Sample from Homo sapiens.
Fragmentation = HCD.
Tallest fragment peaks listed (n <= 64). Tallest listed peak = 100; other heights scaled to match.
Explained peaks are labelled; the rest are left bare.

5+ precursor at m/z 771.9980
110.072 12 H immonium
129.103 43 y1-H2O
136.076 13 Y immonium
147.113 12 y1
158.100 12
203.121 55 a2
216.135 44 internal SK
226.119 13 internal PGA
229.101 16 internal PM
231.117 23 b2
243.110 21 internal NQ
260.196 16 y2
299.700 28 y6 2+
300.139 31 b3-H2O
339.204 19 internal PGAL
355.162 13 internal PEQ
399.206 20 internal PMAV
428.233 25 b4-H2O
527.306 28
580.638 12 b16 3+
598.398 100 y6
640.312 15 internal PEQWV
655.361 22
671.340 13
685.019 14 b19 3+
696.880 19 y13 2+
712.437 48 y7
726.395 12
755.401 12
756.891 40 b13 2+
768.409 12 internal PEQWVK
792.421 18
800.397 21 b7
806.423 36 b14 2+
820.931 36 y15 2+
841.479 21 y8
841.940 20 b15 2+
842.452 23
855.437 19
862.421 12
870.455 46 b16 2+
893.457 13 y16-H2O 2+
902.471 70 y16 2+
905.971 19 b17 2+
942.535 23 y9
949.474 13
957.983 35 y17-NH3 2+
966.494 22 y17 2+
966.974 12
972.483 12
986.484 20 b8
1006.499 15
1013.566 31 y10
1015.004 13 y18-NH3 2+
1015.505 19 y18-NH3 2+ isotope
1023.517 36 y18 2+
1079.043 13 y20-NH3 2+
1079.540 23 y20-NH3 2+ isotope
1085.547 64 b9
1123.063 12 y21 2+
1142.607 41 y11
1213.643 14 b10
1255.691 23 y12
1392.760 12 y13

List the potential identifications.
1. MVSKPEQWVKPMAVAGANQYTFHLEATENPGALIK, probability 99%

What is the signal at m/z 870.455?
Ion: b16 2+. m/z: 870.455. Corresponds to the first 16 residues (MVSKPEQWVKPMAVAG), charge 2+.

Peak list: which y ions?
y1, y2, y6, y7, y8, y9, y10, y11, y12, y13, y15, y16, y17, y18 and y21.